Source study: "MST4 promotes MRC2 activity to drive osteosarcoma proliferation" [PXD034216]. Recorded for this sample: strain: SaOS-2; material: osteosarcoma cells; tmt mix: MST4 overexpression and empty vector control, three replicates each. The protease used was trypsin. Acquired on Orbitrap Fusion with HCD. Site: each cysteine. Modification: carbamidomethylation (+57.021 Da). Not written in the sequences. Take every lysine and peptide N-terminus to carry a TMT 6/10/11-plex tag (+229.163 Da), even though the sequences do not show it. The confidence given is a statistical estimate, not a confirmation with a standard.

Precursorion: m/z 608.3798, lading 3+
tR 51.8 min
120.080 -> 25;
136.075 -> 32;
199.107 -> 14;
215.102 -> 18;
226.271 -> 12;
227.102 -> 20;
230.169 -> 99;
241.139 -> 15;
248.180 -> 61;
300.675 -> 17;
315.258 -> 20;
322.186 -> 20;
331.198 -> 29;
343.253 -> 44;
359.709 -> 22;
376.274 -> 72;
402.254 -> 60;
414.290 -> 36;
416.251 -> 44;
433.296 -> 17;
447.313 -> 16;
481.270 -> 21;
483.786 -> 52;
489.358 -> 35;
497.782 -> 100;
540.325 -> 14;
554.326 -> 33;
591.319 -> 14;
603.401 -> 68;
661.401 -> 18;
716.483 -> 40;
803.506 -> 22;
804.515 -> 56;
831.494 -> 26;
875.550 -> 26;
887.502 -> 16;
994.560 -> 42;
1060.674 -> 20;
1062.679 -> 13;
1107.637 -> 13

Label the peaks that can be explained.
{"376.27": "y1 +K", "489.36": "y2 +L", "716.48": "y4 +QV", "994.56": "b4", "497.78": "b4^2+", "1107.64": "b5 +L", "554.33": "b5^2+", "136.08": "Imm-Y", "230.17": "tag ion"}

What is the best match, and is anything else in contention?
YKEDLQVLK (95%)

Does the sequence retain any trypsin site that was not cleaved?
1 altogether: after K2.